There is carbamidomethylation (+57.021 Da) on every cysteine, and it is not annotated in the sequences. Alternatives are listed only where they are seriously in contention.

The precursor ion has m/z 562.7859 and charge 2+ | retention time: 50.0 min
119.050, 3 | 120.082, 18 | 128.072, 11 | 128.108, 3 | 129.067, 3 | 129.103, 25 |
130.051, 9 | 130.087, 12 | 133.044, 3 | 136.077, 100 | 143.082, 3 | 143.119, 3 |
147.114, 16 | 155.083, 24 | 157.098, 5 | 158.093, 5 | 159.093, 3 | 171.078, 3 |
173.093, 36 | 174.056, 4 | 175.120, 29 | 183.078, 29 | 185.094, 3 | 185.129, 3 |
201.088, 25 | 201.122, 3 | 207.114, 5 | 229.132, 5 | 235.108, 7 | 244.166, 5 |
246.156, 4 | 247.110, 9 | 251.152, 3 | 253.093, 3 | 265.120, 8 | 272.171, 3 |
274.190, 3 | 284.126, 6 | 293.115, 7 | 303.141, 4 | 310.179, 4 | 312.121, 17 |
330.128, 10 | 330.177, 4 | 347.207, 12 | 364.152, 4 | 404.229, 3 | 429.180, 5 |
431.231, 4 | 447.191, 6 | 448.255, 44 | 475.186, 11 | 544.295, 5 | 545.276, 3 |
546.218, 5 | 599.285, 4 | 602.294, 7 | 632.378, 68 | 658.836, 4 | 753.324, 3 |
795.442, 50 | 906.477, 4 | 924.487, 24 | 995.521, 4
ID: EAEYALTTAR
Posterior probability: 99%
Could also be: -
Modifications: none; Formula: C48H77N13O18; Monoisotopic mass: 1123.5510 Da; Species: Bombyx mori; Precursor neutral mass: 1123.557 Da
Assigned peaks:
- imm Y, 136.08
- y1-NH3, 158.09
- a2, 173.09
- y1, 175.12
- b2-H2O, 183.08
- internal AL, 185.13
- b2, 201.09
- internal YA-CO, 207.11
- y2-NH3, 229.13
- internal YA, 235.11
- y2, 246.16
- internal EY-CO, 265.12
- y5-H2O 2+, 272.17
- internal EY, 293.12
- b3-H2O, 312.12
- b3, 330.13
- y3-NH3, 330.18
- y3, 347.21
- internal AEY, 364.15
- y4-NH3, 431.23
- y4, 448.26
- b4-H2O, 475.19
- b5-H2O, 546.22
- y6, 632.38
- y7, 795.44
- y8-H2O, 906.48
- y8, 924.49
- y9, 995.52

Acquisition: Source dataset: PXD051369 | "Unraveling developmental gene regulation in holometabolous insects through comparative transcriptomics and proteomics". Source species: Bombyx mori. Sample details: material: whole animal; time: egg, freshly laid (white); stage: egg. The peptides result from digestion with trypsin. Instrument: Orbitrap Exploris 480 (fragmentation by HCD).